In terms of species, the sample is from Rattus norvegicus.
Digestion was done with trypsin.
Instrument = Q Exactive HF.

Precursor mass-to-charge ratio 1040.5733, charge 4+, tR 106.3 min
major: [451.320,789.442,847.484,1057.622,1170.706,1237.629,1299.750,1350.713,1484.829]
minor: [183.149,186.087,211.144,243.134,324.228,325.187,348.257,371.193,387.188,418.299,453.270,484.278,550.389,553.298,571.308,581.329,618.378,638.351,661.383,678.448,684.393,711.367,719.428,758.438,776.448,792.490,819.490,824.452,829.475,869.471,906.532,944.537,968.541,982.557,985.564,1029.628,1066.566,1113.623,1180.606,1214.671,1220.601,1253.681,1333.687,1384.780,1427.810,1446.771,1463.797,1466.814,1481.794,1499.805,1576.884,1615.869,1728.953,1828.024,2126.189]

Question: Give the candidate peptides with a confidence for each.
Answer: [+304.2071]-LAETGAPLLEQGMIVGQLSLADALIIGNC[+57.0215]NNQVK[+304.2071] 0.99

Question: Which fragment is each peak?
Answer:
y1	451.320
y2	550.389
y3	678.448
y4	792.490
y5	906.532
y6	1066.566
y7	1180.606
y8	1237.629
y9	1350.713
y10	1463.797
y11	1576.884
b1	418.299
b3	618.378
b4	719.428
b5	776.448
b6	847.484
b7	944.537
b8	1057.622
b9	1170.706
b10	1299.750
b11	1427.810
b12	1484.829
b13	1615.869
b14	1728.953
b15	1828.024
b18	2126.189
y8-NH3	1220.601
y9-NH3	1333.687
y10-NH3	1446.771
b5-H2O	758.438
b6-H2O	829.475
b12-H2O	1466.814
a6	819.490
a8	1029.628
int PL-CO	183.149
int QG	186.087
int PL	211.144
int LE	243.134
int PLL	324.228
int LEQ	371.193
int SLAD	387.188
int PLLE	453.270
int LLEQ	484.278
int PLLEQ	581.329
int PLLEQG	638.351

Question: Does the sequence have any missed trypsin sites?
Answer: No, none.

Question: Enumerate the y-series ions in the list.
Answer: y1, y2, y3, y4, y5, y6, y7, y8, y9, y10 and y11.

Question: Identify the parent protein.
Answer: Protein SCAI (Scai, A0A8I6GB80), residues 257 to 290.

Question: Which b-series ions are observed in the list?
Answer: b1, b3, b4, b5, b6, b7, b8, b9, b10, b11, b12, b13, b14, b15 and b18.